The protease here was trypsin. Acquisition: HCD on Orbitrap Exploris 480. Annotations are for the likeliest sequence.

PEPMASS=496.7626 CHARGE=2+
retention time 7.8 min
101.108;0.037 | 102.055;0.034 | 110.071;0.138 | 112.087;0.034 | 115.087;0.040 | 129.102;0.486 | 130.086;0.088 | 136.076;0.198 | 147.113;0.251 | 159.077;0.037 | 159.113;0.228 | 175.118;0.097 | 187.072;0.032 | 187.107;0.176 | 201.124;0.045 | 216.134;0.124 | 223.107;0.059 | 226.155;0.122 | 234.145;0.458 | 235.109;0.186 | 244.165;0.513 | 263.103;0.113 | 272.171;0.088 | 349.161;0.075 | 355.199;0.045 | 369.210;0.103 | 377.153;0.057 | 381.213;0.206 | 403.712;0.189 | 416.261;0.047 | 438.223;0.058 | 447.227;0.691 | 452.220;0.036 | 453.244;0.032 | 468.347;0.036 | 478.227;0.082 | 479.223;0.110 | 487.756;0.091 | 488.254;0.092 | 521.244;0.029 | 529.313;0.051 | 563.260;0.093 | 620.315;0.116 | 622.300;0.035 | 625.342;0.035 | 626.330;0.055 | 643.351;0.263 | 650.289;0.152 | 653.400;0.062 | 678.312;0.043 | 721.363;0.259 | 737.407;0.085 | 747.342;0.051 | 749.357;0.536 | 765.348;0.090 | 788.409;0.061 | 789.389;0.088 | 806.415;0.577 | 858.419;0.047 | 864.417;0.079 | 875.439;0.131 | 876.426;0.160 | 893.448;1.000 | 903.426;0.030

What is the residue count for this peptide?
8 amino acid residues.

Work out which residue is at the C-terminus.
Residue: lysine (K).

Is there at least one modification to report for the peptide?
No, none.

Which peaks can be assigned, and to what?
* 147.113 = y1 +K
* 244.165 = y2 +P
* 529.313 = y4 +RE
* 643.351 = y5 +N
* 806.415 = y6 +Y
* 403.712 = y6(2+)
* 893.448 = y7 +S
* 447.227 = y7(2+)
* 187.107 = b2 +VS
* 620.315 = b5 +YNR
* 749.357 = b6 +E
* 129.102 = y1-18
* 130.086 = y1-17
* 226.155 = y2-18
* 355.199 = y3-18
* 625.342 = y5-18
* 626.330 = y5-17
* 788.409 = y6-18
* 789.389 = y6-17
* 875.439 = y7-18
* 876.426 = y7-17
* 438.223 = y7-18(2+)
* 159.113 = a2
* 721.363 = a6
* 487.756 = prec-18(2+)
* 521.244 = SYNR internal
* 563.260 = YNRE internal
* 101.108 = imm. K
* 102.055 = imm. E
* 112.087 = imm. R-17
* 136.076 = imm. Y
* 488.254 = prec-18(2+) iso1

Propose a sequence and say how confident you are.
VSYNREPK - confident

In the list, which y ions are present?
y1, y2, y4, y5, y6 and y7.

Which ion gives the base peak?
The ion y7 accounts for m/z 893.448: the last 7 residues (SYNREPK), charge 1+.